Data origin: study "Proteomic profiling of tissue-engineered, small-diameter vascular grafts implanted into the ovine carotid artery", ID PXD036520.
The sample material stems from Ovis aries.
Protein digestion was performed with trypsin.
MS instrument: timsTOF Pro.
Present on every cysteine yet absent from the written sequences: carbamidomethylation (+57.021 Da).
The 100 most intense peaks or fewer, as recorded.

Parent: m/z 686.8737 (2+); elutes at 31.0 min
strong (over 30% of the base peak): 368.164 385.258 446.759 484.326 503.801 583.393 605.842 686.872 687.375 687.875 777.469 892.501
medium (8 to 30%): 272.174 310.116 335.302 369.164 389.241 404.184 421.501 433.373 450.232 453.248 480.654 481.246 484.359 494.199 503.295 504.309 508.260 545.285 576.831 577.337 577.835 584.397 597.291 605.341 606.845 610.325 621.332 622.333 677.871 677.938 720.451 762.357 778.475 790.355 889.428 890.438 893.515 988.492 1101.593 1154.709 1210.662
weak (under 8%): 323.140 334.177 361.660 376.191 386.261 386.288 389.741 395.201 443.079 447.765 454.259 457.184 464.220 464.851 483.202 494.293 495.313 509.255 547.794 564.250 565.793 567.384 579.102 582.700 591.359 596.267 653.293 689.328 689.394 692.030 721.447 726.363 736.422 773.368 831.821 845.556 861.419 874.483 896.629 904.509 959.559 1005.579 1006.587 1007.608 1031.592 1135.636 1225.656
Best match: YGFIDGHVVIPR
Match probability: 0.99
Calculated monoisotopic mass: 1371.7299 Da; Mass error: +2.1 ppm; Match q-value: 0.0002; Order not fixed by the main ion series: P11-R12
Peak annotations: 272.174 is y2 | 385.258 is y3 | 484.326 is y4 | 583.393 is y5 | 720.451 is y6 | 777.469 is y7 | 389.241 is y7++ | 892.501 is y8 | 446.759 is y8++ | 1005.579 is y9 | 503.295 is y9++ | 576.831 is y10++ | 605.341 is y11++ | 368.164 is b3 | 481.246 is b4 | 596.267 is b5 | 653.293 is b6 | 790.355 is b7 | 889.428 is b8 | 988.492 is b9 | 1101.593 is b10 | 874.483 is y8-H2O | 494.293 is y9-H2O++ | 1135.636 is y10-NH3 | 453.248 is a4 | 762.357 is a7 | 677.871 is parent-H2O++ | 686.872 is parent++ | 310.116 is DGH internal | 369.164 is b3 isotope | 386.261 is y3 isotope | 389.741 is y7++ isotope | 577.337 is y10++ isotope | 577.835 is y10++ 2nd isotope | 584.397 is y5 isotope | 605.842 is y11++ isotope | 687.375 is parent++ isotope | 687.875 is parent++ 2nd isotope | 778.475 is y7 isotope | 1006.587 is y9 isotope